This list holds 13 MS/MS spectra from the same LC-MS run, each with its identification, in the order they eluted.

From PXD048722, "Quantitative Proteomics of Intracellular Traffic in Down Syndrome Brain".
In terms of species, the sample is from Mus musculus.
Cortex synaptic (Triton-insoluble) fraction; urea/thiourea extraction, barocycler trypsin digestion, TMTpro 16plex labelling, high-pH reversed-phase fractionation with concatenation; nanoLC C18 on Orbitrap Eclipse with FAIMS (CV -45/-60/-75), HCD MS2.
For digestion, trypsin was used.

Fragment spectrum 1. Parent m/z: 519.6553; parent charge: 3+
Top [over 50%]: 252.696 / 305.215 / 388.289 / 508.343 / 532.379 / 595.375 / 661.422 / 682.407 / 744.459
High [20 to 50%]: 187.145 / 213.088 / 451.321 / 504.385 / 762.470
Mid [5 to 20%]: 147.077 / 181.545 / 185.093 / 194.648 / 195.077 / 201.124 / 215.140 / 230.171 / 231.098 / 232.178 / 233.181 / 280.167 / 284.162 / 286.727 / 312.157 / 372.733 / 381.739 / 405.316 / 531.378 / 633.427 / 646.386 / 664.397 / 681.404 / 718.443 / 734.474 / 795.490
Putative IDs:
* K[TMTpro]VETISSGK[TMTpro] | good, 95%
Mass error: +0.7 ppm
Bonds covered: 7 of 8
Observed mass: 1555.944 Da
What each peak is: 187.145 [TI-CO internal], 201.124 [IS internal], 213.088 [ET-H2O internal], 215.140 [TI internal], 231.098 [ET internal], 305.215 [tag ion], 372.733 [b(4)-H2O 2+], 381.739 [b(4) 2+], 405.316 [a(1)], 451.321 [y(1)], 504.385 [a(2)], 508.343 [y(2)], 532.379 [b(2)], 595.375 [y(3)], 633.427 [a(3)], 661.422 [b(3)], 664.397 [y(4)-H2O], 682.407 [y(4)], 734.474 [a(4)], 744.459 [b(4)-H2O], 762.470 [b(4)], 795.490 [y(5)]

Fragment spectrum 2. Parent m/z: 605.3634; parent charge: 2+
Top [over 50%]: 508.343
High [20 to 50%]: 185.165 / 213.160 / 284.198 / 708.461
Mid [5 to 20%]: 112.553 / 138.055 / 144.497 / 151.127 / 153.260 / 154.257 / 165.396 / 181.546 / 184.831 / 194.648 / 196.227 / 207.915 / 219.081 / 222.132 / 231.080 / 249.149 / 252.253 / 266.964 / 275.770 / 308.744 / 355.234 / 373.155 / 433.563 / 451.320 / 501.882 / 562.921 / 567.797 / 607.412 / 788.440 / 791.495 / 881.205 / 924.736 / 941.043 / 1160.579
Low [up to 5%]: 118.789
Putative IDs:
* VIAAM[Oxidation]TVGK[TMTpro] | firm, 99%
Mass error: -0.1 ppm
Bonds covered: 7 of 8
Observed mass: 1208.712 Da
What each peak is: 185.165 [a(2)], 213.160 [b(2)], 219.081 [AM[Oxidation] internal], 284.198 [b(3)], 355.234 [b(4)], 451.320 [y(1)], 508.343 [y(2)], 607.412 [y(3)], 708.461 [y(4)], 791.495 [y(5)-CH4SO]

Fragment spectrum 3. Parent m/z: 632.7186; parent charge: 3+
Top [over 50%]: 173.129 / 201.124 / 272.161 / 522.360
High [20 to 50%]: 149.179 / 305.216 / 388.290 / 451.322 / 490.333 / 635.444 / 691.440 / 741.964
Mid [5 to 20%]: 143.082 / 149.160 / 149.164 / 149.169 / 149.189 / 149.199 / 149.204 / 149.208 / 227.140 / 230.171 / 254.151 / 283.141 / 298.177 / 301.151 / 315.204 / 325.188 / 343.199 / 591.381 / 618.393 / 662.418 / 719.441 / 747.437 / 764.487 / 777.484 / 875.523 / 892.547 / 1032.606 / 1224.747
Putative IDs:
* SLAAATGK[TMTpro]QELAK[TMTpro] | firm, 99%
Mass error: +0.1 ppm
Bonds covered: 10 of 12
Observed mass: 1895.134 Da
What each peak is: 143.082 [AA internal], 173.129 [a(2)], 201.124 [b(2)], 254.151 [b(3)-H2O], 272.161 [b(3)], 301.151 [AATG internal], 305.216 [tag ion], 315.204 [a(4)], 325.188 [b(4)-H2O], 343.199 [b(4)], 451.322 [y(1)], 490.333 [GK[TMTpro] internal], 522.360 [y(2)], 591.381 [TGK[TMTpro] internal], 618.393 [GK[TMTpro]Q internal], 635.444 [y(3)], 662.418 [ATGK[TMTpro] internal], 691.440 [y(7) 2+], 719.441 [TGK[TMTpro]Q internal], 741.964 [y(8) 2+], 747.437 [GK[TMTpro]QE internal], 764.487 [y(4)], 777.484 [y(9) 2+], 875.523 [y(5)-NH3], 892.547 [y(5)]

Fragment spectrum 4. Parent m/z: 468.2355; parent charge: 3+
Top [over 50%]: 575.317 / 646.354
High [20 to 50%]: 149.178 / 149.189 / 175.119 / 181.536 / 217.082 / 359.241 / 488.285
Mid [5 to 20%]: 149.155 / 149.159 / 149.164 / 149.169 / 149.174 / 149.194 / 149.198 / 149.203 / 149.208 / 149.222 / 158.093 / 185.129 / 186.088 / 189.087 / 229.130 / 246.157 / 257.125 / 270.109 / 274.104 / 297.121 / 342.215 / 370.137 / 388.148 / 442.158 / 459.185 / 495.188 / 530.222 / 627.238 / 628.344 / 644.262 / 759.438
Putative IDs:
* SGENAANIASELAR | firm, 99%
Mass error: -0.1 ppm
Bonds covered: 11 of 13
Observed mass: 1401.685 Da
What each peak is: 158.093 [y(1)-NH3], 175.119 [y(1)], 185.129 [IA internal], 186.088 [NA internal], 189.087 [SE-CO internal], 217.082 [SE internal], 229.130 [y(2)-NH3], 246.157 [y(2)], 257.125 [NAA internal], 274.104 [b(3)], 342.215 [y(3)-NH3], 359.241 [y(3)], 370.137 [b(4)-H2O], 388.148 [b(4)], 442.158 [b(5)-NH3], 459.185 [b(5)], 488.285 [y(4)], 530.222 [b(6)], 575.317 [y(5)], 627.238 [b(7)-NH3], 628.344 [y(6)-H2O], 644.262 [b(7)], 646.354 [y(6)], 759.438 [y(7)]

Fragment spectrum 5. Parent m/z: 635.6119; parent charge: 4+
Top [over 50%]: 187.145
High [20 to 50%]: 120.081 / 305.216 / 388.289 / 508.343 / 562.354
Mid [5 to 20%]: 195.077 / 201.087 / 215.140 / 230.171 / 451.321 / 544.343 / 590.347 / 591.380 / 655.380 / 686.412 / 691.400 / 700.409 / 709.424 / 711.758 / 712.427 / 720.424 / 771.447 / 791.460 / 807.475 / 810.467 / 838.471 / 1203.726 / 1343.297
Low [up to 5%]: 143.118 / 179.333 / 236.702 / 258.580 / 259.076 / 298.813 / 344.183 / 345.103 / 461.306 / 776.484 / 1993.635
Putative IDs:
* TIEK[TMTpro]FEK[TMTpro]EAAEM[Oxidation]GK[TMTpro] | firm, 99%
Mass error: -0.0 ppm
Bonds covered: 7 of 13
Observed mass: 2538.418 Da
What each peak is: 120.081 [F immonium], 187.145 [a(2)], 201.087 [EA internal], 215.140 [b(2)], 305.216 [tag ion], 344.183 [b(3)], 451.321 [y(1)], 508.343 [y(2)], 544.343 [EK[TMTpro]-H2O internal], 562.354 [EK[TMTpro] internal], 591.380 [y(3)-CH4SO], 655.380 [y(3)], 691.400 [EK[TMTpro]E internal], 709.424 [EK[TMTpro]F internal], 720.424 [y(4)-CH4SO], 776.484 [b(4)], 791.460 [y(5)-CH4SO], 807.475 [b(8) 2+], 838.471 [EK[TMTpro]FE internal]

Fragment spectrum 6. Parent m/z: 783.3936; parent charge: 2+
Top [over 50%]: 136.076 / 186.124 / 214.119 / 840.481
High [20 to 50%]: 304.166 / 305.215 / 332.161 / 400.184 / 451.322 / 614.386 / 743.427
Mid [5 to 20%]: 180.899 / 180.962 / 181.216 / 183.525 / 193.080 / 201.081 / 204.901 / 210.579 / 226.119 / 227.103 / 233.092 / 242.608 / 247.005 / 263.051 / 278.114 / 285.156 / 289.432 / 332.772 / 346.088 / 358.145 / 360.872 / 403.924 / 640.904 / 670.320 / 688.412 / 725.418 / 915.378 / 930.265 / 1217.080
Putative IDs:
* NVADYYPEYK[TMTpro] | firm, 99%
Mass error: -0.5 ppm
Bonds covered: 7 of 9
Observed mass: 1564.773 Da
What each peak is: 136.076 [Y immonium], 186.124 [a(2)], 214.119 [b(2)], 227.103 [PE internal], 285.156 [b(3)], 305.215 [tag ion], 400.184 [b(4)], 451.322 [y(1)], 614.386 [y(2)], 725.418 [y(3)-H2O], 743.427 [y(3)], 840.481 [y(4)]

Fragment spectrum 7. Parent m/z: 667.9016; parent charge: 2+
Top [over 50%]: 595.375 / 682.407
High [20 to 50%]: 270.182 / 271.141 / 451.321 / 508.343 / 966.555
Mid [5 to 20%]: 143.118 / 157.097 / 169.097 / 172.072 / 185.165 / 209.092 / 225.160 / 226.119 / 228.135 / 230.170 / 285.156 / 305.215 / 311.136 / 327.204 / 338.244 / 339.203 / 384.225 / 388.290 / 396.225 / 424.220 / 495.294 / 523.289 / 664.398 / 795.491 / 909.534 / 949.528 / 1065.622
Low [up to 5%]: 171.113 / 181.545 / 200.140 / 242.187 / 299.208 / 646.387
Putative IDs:
* VGIVGNLSSGK[TMTpro] | firm, 99%
Mass error: -0.3 ppm
Bonds covered: 9 of 10
Observed mass: 1333.789 Da
What each peak is: 143.118 [GI-CO internal], 157.097 [b(2)], 171.113 [GI internal], 172.072 [GN internal], 200.140 [NL-CO internal], 228.135 [NL internal], 242.187 [a(3)], 270.182 [b(3)], 271.141 [VGN internal], 285.156 [GNL internal], 305.215 [tag ion], 327.204 [GIVG internal], 384.225 [IVGN internal], 451.321 [y(1)], 508.343 [y(2)], 523.289 [b(6)-NH3], 595.375 [y(3)], 664.398 [y(4)-H2O], 682.407 [y(4)], 795.491 [y(5)], 909.534 [y(6)], 949.528 [y(7)-NH3], 966.555 [y(7)], 1065.622 [y(8)]

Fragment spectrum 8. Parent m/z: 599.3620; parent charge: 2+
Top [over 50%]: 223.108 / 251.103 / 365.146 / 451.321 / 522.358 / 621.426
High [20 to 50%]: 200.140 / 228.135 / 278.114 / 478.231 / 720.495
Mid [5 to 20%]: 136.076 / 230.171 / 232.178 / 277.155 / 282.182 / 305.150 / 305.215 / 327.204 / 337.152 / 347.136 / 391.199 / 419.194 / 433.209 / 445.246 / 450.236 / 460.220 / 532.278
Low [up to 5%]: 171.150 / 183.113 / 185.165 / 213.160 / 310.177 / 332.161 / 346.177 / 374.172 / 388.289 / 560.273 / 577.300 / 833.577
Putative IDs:
* SYNLVVAK[TMTpro] | firm, 99%
Mass error: +0.4 ppm
Bonds covered: 6 of 7
Observed mass: 1196.709 Da
What each peak is: 136.076 [Y immonium], 185.165 [LV-CO internal], 200.140 [NL-CO internal], 213.160 [LV internal], 223.108 [a(2)], 228.135 [NL internal], 251.103 [b(2)], 278.114 [YN internal], 305.215 [tag ion], 327.204 [NLV internal], 337.152 [a(3)], 347.136 [b(3)-H2O], 365.146 [b(3)], 391.199 [YNL internal], 450.236 [a(4)], 451.321 [y(1)], 460.220 [b(4)-H2O], 478.231 [b(4)], 522.358 [y(2)], 560.273 [b(5)-NH3], 577.300 [b(5)], 621.426 [y(3)], 720.495 [y(4)], 833.577 [y(5)]

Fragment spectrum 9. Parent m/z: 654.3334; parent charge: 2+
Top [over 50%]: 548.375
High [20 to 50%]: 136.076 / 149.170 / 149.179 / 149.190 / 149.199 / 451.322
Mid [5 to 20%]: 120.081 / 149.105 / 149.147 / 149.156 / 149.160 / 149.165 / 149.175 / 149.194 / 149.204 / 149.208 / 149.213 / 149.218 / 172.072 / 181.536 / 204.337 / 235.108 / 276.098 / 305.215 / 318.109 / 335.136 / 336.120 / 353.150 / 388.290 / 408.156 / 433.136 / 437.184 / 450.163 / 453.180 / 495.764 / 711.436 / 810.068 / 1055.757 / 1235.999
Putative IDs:
* NGYDFYPK[TMTpro] | firm, 99%
Mass error: +0.3 ppm
Bonds covered: 6 of 7
Observed mass: 1306.652 Da
What each peak is: 120.081 [F immonium], 136.076 [Y immonium], 172.072 [b(2)], 305.215 [tag ion], 318.109 [b(3)-NH3], 335.136 [b(3)], 336.120 [GYD internal], 433.136 [b(4)-NH3], 450.163 [b(4)], 451.322 [y(1)], 548.375 [y(2)], 711.436 [y(3)]

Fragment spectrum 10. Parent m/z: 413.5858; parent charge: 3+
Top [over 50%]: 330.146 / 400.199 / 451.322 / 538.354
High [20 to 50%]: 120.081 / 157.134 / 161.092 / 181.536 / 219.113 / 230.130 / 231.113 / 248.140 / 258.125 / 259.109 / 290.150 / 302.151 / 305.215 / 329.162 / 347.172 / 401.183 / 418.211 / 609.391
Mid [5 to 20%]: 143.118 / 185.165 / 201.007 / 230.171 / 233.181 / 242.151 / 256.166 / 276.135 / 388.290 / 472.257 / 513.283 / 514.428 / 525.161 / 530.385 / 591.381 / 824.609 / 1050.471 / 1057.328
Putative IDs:
* QFAALVASK[TMTpro] | firm, 99%
Mass error: +0.0 ppm
Bonds covered: 6 of 8
Observed mass: 1237.736 Da
What each peak is: 120.081 [F immonium], 219.113 [FA internal], 248.140 [a(2)], 256.166 [AAL internal], 258.125 [b(2)-H2O], 259.109 [b(2)-NH3], 276.135 [b(2)], 290.150 [FAA internal], 305.215 [tag ion], 329.162 [b(3)-H2O], 330.146 [b(3)-NH3], 347.172 [b(3)], 400.199 [b(4)-H2O], 401.183 [b(4)-NH3], 418.211 [b(4)], 451.322 [y(1)], 513.283 [b(5)-H2O], 538.354 [y(2)], 591.381 [y(3)-H2O], 609.391 [y(3)]

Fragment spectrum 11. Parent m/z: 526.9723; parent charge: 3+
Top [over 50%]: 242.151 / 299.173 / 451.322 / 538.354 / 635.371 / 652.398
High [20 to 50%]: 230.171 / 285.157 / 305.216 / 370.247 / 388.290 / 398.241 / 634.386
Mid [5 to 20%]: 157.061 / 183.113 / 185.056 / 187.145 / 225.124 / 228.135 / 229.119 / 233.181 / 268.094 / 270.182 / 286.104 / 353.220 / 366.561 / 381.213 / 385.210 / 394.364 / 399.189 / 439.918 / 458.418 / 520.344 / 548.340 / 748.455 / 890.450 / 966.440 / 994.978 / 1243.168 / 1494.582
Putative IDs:
* LQGVLDSTLNSK[TMTpro] | firm, 99%
Mass error: +0.1 ppm
Bonds covered: 6 of 11
Observed mass: 1577.895 Da
What each peak is: 225.124 [b(2)-NH3], 228.135 [LN internal], 229.119 [LD internal], 242.151 [b(2)], 270.182 [GVL internal], 285.157 [QGV internal], 299.173 [b(3)], 305.216 [tag ion], 370.247 [a(4)], 381.213 [b(4)-NH3], 385.210 [GVLD internal], 398.241 [b(4)], 451.322 [y(1)], 520.344 [y(2)-H2O], 538.354 [y(2)], 634.386 [y(3)-H2O], 635.371 [y(3)-NH3], 652.398 [y(3)], 748.455 [y(4)-NH3]

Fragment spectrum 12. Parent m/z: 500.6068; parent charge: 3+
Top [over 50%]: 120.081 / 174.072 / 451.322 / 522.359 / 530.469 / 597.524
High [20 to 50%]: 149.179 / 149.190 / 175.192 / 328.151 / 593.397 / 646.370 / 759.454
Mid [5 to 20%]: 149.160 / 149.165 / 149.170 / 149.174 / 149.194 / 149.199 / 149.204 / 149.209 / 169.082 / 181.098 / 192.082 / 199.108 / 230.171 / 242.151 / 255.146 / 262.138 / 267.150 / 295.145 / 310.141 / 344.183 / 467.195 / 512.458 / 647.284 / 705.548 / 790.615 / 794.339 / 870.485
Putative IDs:
* FFGDPTELAAK[TMTpro] | firm, 99%
Mass error: -0.4 ppm
Bonds covered: 6 of 10
Observed mass: 1498.799 Da
What each peak is: 120.081 [F immonium], 267.150 [a(2)], 295.145 [b(2)], 310.141 [PTE-H2O internal], 328.151 [PTE internal], 344.183 [TEL internal], 451.322 [y(1)], 467.195 [b(4)], 522.359 [y(2)], 593.397 [y(3)], 647.284 [b(6)-H2O], 794.339 [b(7)]

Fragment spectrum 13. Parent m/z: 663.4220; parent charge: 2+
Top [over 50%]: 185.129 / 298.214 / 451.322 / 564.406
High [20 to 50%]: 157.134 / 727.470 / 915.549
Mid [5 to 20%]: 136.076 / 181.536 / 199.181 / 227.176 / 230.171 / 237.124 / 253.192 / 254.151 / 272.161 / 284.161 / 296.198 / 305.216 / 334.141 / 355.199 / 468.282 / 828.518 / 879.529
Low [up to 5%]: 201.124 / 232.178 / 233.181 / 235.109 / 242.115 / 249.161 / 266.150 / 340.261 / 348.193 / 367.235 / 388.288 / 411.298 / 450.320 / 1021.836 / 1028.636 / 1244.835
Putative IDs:
* ALLLSTYIK[TMTpro] | firm, 99%
Mass error: +0.3 ppm
Bonds covered: 7 of 8
Observed mass: 1324.829 Da
What each peak is: 136.076 [Y immonium], 157.134 [a(2)], 185.129 [b(2)], 199.181 [LL-CO internal], 201.124 [LS internal], 227.176 [LL internal], 298.214 [b(3)], 305.216 [tag ion], 340.261 [LLL internal], 411.298 [b(4)], 451.322 [y(1)], 564.406 [y(2)], 727.470 [y(3)], 828.518 [y(4)], 915.549 [y(5)], 1028.636 [y(6)]